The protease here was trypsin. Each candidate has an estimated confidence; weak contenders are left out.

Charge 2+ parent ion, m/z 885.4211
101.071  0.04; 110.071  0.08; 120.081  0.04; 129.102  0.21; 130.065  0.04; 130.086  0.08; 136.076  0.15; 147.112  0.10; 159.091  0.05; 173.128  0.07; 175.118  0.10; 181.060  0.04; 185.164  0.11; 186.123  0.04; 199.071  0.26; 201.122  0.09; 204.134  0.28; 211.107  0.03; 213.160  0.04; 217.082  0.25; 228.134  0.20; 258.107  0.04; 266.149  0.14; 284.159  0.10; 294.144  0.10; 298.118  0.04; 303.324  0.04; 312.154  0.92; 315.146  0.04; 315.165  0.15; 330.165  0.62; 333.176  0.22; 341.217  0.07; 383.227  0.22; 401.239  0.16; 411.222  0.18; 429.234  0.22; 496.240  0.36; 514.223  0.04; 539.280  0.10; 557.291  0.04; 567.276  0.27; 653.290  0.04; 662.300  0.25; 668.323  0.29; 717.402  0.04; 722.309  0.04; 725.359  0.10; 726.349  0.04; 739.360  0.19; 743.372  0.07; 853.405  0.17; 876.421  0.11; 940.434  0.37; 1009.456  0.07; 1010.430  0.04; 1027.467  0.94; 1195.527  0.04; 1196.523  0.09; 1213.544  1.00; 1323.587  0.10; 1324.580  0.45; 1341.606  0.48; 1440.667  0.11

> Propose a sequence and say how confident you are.
ESLVQWSSNATAYEGK
Match confidence: very strong

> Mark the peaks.
101.071 imm Q, 129.102 y1-H2O, 130.086 y1-NH3, 136.076 imm Y, 147.112 y1, 159.091 imm W, 173.128 int SL-CO, 185.164 int LV-CO, 186.123 y2-H2O, 199.071 b2-H2O, 201.122 int SL, 204.134 y2, 213.160 int LV, 217.082 b2, 228.134 int VQ, 312.154 b3-H2O, 315.146 int QW, 315.165 y3-H2O, 330.165 b3, 333.176 y3, 341.217 int LVQ, 401.239 a4, 411.222 b4-H2O, 429.234 b4, 496.240 y4, 539.280 b5-H2O, 557.291 b5, 567.276 y5, 662.300 y12-H2O^2+, 668.323 y6, 725.359 b6-H2O, 726.349 b6-NH3, 739.360 y7, 743.372 b6, 853.405 y8, 876.421 precursor-H2O^2+, 940.434 y9, 1009.456 y10-H2O, 1027.467 y10, 1195.527 y11-H2O, 1196.523 y11-NH3, 1213.544 y11, 1323.587 y12-H2O, 1324.580 y12-NH3, 1341.606 y12, 1440.667 y13

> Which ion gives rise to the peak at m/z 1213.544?
Ion: y11. m/z: 1213.544. Corresponds to the last 11 residues (WSSNATAYEGK), charge 1+.

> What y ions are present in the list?
y1, y2, y3, y4, y5, y6, y7, y8, y9, y10, y11, y12 and y13.